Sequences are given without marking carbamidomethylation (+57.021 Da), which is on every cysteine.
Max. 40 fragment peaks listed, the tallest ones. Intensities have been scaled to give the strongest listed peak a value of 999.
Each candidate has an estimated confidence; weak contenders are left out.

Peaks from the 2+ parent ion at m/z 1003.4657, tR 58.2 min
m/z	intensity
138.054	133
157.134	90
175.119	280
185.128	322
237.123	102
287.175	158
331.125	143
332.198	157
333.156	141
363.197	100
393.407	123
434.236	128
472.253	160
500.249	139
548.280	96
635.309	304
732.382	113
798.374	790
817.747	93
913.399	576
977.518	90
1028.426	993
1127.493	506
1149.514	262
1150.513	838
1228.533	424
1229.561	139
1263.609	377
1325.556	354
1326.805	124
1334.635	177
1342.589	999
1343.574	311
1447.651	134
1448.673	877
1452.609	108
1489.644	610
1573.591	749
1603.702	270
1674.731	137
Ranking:
- LAFANFNTVDDYSNATSR - very high, 99%
PTMs: none
Explained intensity: 59%
Cleavages seen: 15 of 17
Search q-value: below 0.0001
Assigned peaks:
157.134 → a2
175.119 → y1
185.128 → b2
332.198 → b3
333.156 → int(FAN)
363.197 → y3
434.236 → y4
500.249 → b5-NH3
548.280 → y5
635.309 → y6
798.374 → y7
913.399 → y8
1028.426 → y9
1127.493 → y10
1228.533 → y11
1325.556 → y12-NH3
1342.589 → y12
1489.644 → y13
1603.702 → y14
1674.731 → y15

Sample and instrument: Source organism: Schistosoma mansoni. Enzymatic digestion was performed using trypsin.